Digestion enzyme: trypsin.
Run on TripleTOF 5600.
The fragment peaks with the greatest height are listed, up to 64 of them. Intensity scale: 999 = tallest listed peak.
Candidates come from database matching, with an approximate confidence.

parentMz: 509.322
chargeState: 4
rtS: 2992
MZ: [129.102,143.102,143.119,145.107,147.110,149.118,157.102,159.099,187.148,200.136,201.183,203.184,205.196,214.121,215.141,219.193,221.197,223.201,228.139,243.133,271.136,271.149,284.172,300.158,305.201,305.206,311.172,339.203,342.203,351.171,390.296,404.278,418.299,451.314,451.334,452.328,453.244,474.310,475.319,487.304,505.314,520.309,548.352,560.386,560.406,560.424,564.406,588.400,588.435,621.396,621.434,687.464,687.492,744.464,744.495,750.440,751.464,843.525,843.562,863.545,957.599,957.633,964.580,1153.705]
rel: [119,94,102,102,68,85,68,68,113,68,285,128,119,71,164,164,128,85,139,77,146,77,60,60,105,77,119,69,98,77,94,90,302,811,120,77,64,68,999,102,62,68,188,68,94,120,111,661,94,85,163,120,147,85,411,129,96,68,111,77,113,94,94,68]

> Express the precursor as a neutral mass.
By the relation M = (m/z − 1.00728) × 4, M is 2033.259 Da.

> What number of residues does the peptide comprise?
14 residues.

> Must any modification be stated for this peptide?
Yes, it carries an iTRAQ 8-plex tag on the N-terminus and an iTRAQ 8-plex tag on K14.

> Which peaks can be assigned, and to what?
* 215.141 = internal-LT
* 243.133 = internal-LE
* 390.296 = a1
* 418.299 = b1
* 451.314 = y1
* 475.319 = b2
* 560.406 = a3
* 564.406 = y2
* 588.400 = b3
* 621.434 = y3
* 687.464 = b4
* 744.495 = b5
* 843.562 = b6
* 863.545 = y5
* 957.599 = b7
* 964.580 = y6
* 1153.705 = b9-18

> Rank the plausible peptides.
[+304.2054]-LGLVGVNLTLEGIK[+304.2054]
Est. probability: 0.99
Competing matches: -

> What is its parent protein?
ATP-citrate synthase (ACLY, A0ABI8A244), residues 83 to 96.

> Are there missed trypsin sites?
No, none.

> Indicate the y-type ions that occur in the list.
y1, y2, y3, y5 and y6.

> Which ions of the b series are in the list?
b1, b2, b3, b4, b5, b6 and b7.